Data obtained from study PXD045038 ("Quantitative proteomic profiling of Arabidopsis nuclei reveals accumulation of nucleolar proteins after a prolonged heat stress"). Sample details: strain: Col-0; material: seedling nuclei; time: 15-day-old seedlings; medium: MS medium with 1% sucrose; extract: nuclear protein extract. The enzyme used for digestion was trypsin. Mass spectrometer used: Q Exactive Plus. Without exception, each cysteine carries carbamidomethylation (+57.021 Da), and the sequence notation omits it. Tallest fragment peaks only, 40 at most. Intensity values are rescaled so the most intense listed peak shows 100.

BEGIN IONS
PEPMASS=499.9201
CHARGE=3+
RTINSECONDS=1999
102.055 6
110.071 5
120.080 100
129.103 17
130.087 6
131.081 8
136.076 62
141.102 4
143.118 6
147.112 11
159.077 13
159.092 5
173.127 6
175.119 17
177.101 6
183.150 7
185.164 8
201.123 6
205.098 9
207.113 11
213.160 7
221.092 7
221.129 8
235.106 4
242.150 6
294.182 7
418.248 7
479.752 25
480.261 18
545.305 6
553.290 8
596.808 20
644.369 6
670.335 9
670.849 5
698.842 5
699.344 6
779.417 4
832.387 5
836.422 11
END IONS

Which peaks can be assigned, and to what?
y1 (175.119), y3 (418.248), y9(2+) (479.752), y10(2+) (553.290), y11(2+) (596.808), y12(2+) (670.335), y13(2+) (698.842), b2 (159.077), a2 (131.081), int(SI-28) (173.127), int(GF-28) (177.101), int(SI) (201.123), int(GF) (205.098), int(FS-28) (207.113), int(FS) (235.106), Imm-F (120.080), y13(2+) isotope (699.344)

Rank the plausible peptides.
#1 TGFSFPASIGDSRR	very strong, 99%

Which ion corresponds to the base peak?
Ion Imm-F is the peak at m/z 120.080: the immonium ion of phenylalanine.